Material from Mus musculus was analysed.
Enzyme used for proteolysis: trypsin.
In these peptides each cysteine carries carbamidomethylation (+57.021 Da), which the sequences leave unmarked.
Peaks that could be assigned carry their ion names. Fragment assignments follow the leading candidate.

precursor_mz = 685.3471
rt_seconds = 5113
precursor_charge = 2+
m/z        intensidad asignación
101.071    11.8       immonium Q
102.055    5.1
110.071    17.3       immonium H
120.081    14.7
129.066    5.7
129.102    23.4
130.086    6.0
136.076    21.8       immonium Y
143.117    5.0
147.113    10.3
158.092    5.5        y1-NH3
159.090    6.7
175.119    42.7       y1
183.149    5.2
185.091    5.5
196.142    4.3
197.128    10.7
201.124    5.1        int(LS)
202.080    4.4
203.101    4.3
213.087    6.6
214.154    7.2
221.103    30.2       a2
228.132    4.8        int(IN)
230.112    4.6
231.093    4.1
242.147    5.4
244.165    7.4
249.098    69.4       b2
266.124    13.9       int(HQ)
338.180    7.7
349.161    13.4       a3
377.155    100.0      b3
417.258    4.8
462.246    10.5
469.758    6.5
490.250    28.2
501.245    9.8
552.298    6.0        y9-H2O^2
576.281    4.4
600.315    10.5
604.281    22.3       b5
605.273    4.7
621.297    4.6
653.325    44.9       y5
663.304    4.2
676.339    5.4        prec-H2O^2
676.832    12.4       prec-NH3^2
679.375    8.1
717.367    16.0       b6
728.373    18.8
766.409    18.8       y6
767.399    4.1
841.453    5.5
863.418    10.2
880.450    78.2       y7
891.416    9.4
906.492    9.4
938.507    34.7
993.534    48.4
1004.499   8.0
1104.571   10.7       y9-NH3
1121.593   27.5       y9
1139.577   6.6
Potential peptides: {"[-17.0265]-QHQINIYLSDR": "99%"}
Modified residues: cyclisation to pyroglutamate on the N-terminus
Elemental formula: C60H92N18O19
Protein match: Polypeptide N-acetylgalactosaminyltransferase 12 (Galnt12, Q8BGT9)
Protein positions: 95-105
Organism: Mus musculus